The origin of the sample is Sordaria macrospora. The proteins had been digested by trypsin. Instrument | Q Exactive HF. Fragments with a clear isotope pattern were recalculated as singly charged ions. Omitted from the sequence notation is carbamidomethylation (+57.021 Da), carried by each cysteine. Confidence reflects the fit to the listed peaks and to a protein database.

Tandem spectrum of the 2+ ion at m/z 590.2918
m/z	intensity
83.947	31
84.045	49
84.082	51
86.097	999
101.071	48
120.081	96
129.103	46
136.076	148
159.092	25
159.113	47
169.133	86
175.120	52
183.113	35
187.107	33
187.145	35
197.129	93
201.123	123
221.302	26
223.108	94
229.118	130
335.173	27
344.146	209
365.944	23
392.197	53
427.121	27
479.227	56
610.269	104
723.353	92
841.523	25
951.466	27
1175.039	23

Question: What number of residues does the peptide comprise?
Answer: Residues: 11.

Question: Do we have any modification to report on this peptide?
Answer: No, none to report.

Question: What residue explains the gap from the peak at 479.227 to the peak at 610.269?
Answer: Gap of 131.042 observed, consistent with residue mass 131.040 for methionine (M).

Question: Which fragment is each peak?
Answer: y3 +GMK (335.17), y4 +G (392.20), y5 +S (479.23), y6 +M (610.27), y7 +I (723.35), y9 +DL (951.47), b2 +ID (229.12), b3 +D (344.15), y1-18 (129.10), a2 (201.12), imm. K-17 (84.08), imm. L/I (86.10)

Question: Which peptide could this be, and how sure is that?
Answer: IDDLIMSGGMK, confident

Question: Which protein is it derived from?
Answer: Cryptochrome DASH (SMACR_01274, A0A8S8ZWB4), residues 275 to 285.

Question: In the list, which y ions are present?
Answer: y3, y4, y5, y6, y7 and y9.